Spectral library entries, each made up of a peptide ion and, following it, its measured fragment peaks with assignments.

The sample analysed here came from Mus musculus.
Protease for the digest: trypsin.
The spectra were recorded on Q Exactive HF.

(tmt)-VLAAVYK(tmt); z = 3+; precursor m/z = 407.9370
[
[513.360,100] b3
[376.275,66] y1
[539.339,59] y2
[442.322,57] b2
[136.076,55] imm Y
[329.238,46] b1
[584.397,45] b4
[230.170,44] intact tag
[301.243,18] a1
[485.365,8] a3
[556.401,6] a4
[414.328,5] a2
[211.494,5]
[211.487,5]
[120.081,5]
[159.092,4]
[143.118,3]
[512.357,3]
[638.408,3] y3
[683.466,3] b5
[173.150,2]
[359.249,2] y1-NH3
[328.254,2]
[367.229,2]
[188.160,2]
[176.160,2]
[375.272,2]
[441.320,2]
[441.339,2]
[331.254,2]
[583.393,2]
[328.235,2]
[538.336,2]
[175.156,2]
[248.180,2]
[512.377,2]
[270.173,2] y2²⁺
[235.144,1]
]
Match confidence: 0.99

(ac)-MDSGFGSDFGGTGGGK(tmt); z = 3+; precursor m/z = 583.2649
[
[230.170,100] intact tag
[120.081,82] imm F
[376.276,61] y1
[174.058,44] b1
[490.319,35] y3
[146.064,35] a1
[547.340,33] y4
[242.077,29] internal DSG-H2O
[136.076,25]
[433.297,24] y2
[656.418,23]
[447.313,22]
[248.181,20]
[212.463,19]
[289.086,18] b2
[185.056,18]
[531.277,15]
[515.302,14]
[415.128,14] b4-H2O
[593.351,14]
[393.233,14]
[212.103,13]
[205.097,13] internal GF
[184.097,12]
[442.323,12]
[358.107,12] b3-H2O
[762.430,11] y7
[212.456,11]
[177.102,10] internal GF-CO
[329.238,10]
[159.092,9]
[744.419,9] y7-H2O
[648.388,9] y5
[344.203,8] y6-H2O²⁺
[175.119,8]
[235.108,7]
[575.338,7]
[375.229,7]
[560.397,7]
[543.371,7]
[229.167,7]
[570.380,6]
[304.042,5]
[188.160,4]
[492.302,4]
[175.072,4]
[705.410,4] y6
[549.324,4]
[186.153,4]
[361.150,4]
[197.129,4]
[618.308,4]
[175.156,4]
[687.398,4] y6-H2O
[464.306,4]
[170.093,4]
[247.128,3]
[456.339,3]
[473.328,3]
[771.490,3]
[217.097,3]
[803.485,3]
[260.088,3] internal DSG
[262.118,3] internal GFG
]
Match confidence: 0.99

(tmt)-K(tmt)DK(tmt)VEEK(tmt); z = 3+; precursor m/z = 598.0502
[
[230.170,100] intact tag
[819.012,54]
[818.008,43]
[702.455,29] b2
[545.847,27] y5²⁺
[1481.901,25]
[817.508,23]
[1483.897,22]
[376.275,18] y1
[212.532,18]
[156.123,16]
[173.150,15]
[505.318,15] y2
[317.274,14]
[1477.882,13]
[351.731,13] b2²⁺
[1475.879,11]
[155.126,11]
[810.501,11]
[781.989,10]
[634.362,10] y3
[717.943,10]
[644.416,9] b5²⁺
[158.136,9]
[587.427,9] b1
[212.526,9]
[248.181,8]
[159.133,8]
[808.996,8]
[188.159,8]
[738.445,8]
[186.153,7]
[935.572,7]
[733.430,7] y4
[1465.875,6]
[386.260,6]
[176.160,6]
[175.156,6]
[304.042,5]
[158.130,4]
[742.451,4]
[741.456,4]
[175.119,4]
[1461.865,4]
[565.896,3]
[708.936,3] b6²⁺
[933.562,3]
[861.523,3]
[1408.856,3]
[548.337,3]
[694.938,3]
[976.663,3]
[486.286,3]
[592.048,3] precursor-H2O³⁺
[1464.877,3]
[932.557,3]
[1407.849,3]
[1459.849,2]
[1262.743,2]
[580.366,2]
[157.133,2]
[603.360,2] y6²⁺
[521.663,2]
[330.269,2]
]
Match confidence: 0.99